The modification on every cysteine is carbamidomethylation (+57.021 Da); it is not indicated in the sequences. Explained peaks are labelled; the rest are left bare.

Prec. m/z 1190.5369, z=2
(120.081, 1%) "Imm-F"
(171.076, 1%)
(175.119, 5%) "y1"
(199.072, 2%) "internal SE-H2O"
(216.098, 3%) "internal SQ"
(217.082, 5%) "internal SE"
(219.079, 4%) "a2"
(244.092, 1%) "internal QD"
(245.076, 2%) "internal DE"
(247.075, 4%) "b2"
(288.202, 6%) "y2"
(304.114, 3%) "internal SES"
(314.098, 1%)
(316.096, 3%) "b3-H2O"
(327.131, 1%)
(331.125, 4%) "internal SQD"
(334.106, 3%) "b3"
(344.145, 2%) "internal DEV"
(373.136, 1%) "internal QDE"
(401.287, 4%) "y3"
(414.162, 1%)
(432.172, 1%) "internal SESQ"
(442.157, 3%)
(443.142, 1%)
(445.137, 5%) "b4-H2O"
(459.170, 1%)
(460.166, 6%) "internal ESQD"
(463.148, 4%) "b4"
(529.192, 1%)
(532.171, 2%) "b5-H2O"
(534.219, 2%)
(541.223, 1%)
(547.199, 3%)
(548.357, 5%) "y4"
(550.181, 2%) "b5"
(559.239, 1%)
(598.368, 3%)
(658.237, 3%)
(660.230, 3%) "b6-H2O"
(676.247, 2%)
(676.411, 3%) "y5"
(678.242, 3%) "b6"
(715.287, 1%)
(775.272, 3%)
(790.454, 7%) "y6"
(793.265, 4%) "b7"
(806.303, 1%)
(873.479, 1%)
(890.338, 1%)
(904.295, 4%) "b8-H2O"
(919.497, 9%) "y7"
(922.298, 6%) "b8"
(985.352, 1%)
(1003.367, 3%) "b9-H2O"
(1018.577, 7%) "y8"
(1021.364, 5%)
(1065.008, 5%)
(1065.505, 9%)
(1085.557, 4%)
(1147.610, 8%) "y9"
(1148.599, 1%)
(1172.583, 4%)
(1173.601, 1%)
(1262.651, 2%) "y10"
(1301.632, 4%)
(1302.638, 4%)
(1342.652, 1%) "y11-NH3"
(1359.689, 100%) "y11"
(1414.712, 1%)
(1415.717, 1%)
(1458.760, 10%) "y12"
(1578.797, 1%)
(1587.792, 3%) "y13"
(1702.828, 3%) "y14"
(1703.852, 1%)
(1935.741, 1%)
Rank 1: DMSESQDEVPDEVENQFILR
Certainty: 99%
Theoretical neutral mass: 2379.0536 Da; Cleavages seen: 18 of 19; Taxon: Homo sapiens; Measured neutral mass: 2379.059 Da; Order taken from the database: D1-M2

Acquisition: The biological source of the sample is Homo sapiens. Digestion of the proteins employed trypsin. Method used for fragmentation: HCD.